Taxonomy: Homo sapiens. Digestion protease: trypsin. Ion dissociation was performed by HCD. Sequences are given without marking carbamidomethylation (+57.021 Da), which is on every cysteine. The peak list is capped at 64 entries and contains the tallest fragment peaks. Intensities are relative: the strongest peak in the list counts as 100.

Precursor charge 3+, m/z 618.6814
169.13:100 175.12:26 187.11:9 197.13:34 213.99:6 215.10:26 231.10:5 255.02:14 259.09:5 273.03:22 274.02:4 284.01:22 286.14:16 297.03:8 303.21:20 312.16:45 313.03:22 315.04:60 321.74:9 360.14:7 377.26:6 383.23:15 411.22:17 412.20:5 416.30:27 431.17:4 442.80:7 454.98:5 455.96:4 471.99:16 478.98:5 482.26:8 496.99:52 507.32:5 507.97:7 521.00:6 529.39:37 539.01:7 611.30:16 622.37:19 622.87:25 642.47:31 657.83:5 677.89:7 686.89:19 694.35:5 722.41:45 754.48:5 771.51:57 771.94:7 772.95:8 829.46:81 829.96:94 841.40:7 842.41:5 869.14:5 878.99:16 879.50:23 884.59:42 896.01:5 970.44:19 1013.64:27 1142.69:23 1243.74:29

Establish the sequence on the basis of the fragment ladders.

Precursor neutral mass is 1853.022 Da (m/z 618.6814, charge state 3+).

y series | from C-terminus | start H2O + H+ (19.018):
y1 175.12: +156.10 = R
y2 303.21: +128.09 = K
y3 416.30: +113.09 = L/I
y4 529.39: +113.09 = L/I
y5 642.47: +113.08 = L/I
y6 771.51: +129.04 = E
y7 884.59: +113.08 = L/I
y8 1013.64: +129.05 = E
y9 1142.69: +129.05 = E
y10 1243.74: +101.05 = T
Intact peptide (MH+) less the final y ion: 610.29 = a gap that this step does not resolve

b ladder from the N-terminus, baseline proton = 1.007:
b2 197.13: +196.12 = a gap that could be P + V
b3 312.16: +115.03 = D
b4 411.22: +99.06 = V
b5 482.26: +71.04 = A
b6 611.30: +129.04 = E
b8 841.40: +230.10 = a gap that could be E + T, or M + V
b9 970.44: +129.04 = E

So far the sequence reads [196.12 Da]DVAETEELELLLKR, with masses in place of the unread parts. L = Leu or Ile.

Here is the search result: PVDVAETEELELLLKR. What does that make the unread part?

PV weighs 196.121, for the gap of 196.12.
The peptide's calculated mass is 1853.015 Da.

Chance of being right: 99%
Labelled peaks:
- y1, 175.12
- y2, 303.21
- y3, 416.30
- y4, 529.39
- y5, 642.47
- y5^2, 321.74
- y6, 771.51
- y7, 884.59
- y7^2, 442.80
- y8, 1013.64
- y8^2, 507.32
- y9, 1142.69
- y10, 1243.74
- y10^2, 622.37
- y11^2, 686.89
- y12^2, 722.41
- y13^2, 771.94
- y14^2, 829.46
- y15^2, 878.99
- b2, 197.13
- b3, 312.16
- b4, 411.22
- b5, 482.26
- b6, 611.30
- b8, 841.40
- b9, 970.44
- y6-NH3, 754.48
- y6-H2O^2, 377.26
- y11-H2O^2, 677.89
- b7-H2O, 694.35
- a2, 169.13
- a4, 383.23
- VD-CO internal, 187.11
- VD internal, 215.10
- ET internal, 231.10
- EE internal, 259.09
- DVA internal, 286.14
- ETE internal, 360.14
- y10^2+i, 622.87
- y14^2+i, 829.96
- y15^2+i, 879.50